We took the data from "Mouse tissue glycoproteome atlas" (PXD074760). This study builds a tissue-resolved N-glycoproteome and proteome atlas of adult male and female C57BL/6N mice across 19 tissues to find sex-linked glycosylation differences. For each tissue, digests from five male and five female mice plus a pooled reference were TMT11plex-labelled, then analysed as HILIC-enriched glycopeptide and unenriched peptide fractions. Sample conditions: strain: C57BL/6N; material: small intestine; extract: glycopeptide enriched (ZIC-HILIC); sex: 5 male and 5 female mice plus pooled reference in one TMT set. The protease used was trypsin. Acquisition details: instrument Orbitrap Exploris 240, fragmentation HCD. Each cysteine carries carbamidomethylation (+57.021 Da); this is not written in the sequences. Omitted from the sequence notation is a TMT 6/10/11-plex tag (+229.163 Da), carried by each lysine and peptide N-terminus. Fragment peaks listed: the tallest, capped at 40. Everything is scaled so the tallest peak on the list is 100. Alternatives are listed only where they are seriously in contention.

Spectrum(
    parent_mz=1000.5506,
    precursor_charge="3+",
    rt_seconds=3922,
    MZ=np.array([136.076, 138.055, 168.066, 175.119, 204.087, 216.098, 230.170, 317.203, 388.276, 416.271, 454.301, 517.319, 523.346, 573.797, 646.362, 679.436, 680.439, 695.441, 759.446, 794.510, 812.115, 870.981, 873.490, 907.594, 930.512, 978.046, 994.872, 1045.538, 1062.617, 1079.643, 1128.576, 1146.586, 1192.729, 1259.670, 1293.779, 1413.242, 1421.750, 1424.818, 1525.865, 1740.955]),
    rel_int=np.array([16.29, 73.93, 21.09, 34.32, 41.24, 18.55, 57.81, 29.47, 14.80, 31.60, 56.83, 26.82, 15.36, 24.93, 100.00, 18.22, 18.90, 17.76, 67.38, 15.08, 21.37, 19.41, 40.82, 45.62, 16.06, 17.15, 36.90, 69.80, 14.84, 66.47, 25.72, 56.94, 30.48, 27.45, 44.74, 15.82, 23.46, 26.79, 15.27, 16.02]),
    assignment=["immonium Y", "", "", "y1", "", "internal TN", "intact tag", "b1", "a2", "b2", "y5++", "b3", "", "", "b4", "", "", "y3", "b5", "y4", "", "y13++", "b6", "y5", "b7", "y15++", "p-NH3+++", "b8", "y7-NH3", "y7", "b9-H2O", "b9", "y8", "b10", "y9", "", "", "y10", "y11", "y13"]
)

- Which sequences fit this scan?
  SVTELNGDTITNTMTLGDIVYKR
Match confidence: secure, 99%
Other contenders: none found

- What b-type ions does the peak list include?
  b1, b2, b3, b4, b5, b6, b7, b8, b9 and b10.

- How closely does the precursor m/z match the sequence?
  Against the calculated m/z of 1000.5423, the error is +8.3 ppm.

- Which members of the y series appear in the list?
  y1, y3, y4, y5, y7, y8, y9, y10, y11, y13 and y15.